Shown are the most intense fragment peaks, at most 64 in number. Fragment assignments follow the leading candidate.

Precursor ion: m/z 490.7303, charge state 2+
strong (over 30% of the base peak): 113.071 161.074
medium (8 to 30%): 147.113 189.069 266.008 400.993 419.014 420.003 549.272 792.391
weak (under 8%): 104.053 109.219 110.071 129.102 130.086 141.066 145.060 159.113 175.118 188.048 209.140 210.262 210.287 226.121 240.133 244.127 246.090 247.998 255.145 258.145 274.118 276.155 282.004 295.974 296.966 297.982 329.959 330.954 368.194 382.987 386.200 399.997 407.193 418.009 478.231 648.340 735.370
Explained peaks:
immonium M 104.053
y1-H2O 129.102
y1-NH3 130.086
y1 147.113
a2 161.074
b2 189.069
internal-GSV-H2O 226.121
internal-GSV 244.127
b3 246.090
y2-H2O 258.145
y2 276.155
y7 2+ 368.194
y3 407.193
y4 478.231
y5 549.272
y6 648.340
y7 735.370
y8 792.391
Best hit: GMGSVAAMEK [secure]
Chemical formula: C39H69N11O14S2
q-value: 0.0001
From protein: Inosine-5'-monophosphate dehydrogenase (guaB, P21879)
Precursor neutral mass: 979.446 Da
Order not shown by the fragments: G1-M2

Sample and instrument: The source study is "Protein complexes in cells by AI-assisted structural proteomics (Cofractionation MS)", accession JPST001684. The sample is from Bacillus subtilis subsp. subtilis str. 168. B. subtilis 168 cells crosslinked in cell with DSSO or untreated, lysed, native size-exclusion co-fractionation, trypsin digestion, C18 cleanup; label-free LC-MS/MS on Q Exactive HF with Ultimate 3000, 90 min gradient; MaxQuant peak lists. Conditions of this sample: strain: 168. Protein digestion was performed with trypsin.